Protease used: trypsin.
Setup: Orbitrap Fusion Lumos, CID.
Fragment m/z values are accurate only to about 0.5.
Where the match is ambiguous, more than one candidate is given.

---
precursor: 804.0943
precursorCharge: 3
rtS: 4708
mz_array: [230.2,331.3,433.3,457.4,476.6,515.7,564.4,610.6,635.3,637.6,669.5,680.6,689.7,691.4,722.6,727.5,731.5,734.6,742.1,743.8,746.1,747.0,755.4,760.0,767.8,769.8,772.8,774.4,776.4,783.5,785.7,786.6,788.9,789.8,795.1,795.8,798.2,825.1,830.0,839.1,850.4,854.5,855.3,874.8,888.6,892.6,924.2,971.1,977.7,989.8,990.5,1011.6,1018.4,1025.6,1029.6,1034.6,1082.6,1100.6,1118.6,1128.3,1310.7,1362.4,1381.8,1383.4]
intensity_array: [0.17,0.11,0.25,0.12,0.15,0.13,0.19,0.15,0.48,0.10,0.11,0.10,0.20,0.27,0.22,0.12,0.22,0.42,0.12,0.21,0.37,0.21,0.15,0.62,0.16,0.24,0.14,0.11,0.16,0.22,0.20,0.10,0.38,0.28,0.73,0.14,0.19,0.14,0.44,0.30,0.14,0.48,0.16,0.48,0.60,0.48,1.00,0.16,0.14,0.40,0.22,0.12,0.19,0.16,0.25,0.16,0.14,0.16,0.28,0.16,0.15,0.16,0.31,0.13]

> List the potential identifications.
{"[TMT6plex]-LNPTGAAPAGC[Carbamidomethyl]AAHSAVAMGK[TMT6plex]": "99%"}

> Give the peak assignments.
y2 433.3 | b2 457.4 | y3 564.4 | y4 635.3 | b13²⁺ 691.4 | y5 734.6 | b14²⁺ 760.0 | b6 783.5 | prec-H2O³⁺ 798.2 | b16-H2O²⁺ 830.0 | b16²⁺ 839.1 | y16²⁺ 850.4 | b7 854.5 | b7 isotope 855.3 | b17²⁺ 888.6 | y7 892.6 | b18²⁺ 924.2 | y19²⁺ 977.7 | b19²⁺ 989.8 | y8-H2O 1011.6 | b20²⁺ 1018.4 | y8 1029.6 | y20²⁺ 1034.6 | y9-H2O 1082.6 | y9 1100.6 | b12 1310.7 | b13 1381.8

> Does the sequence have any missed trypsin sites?
Missed cleavages: none.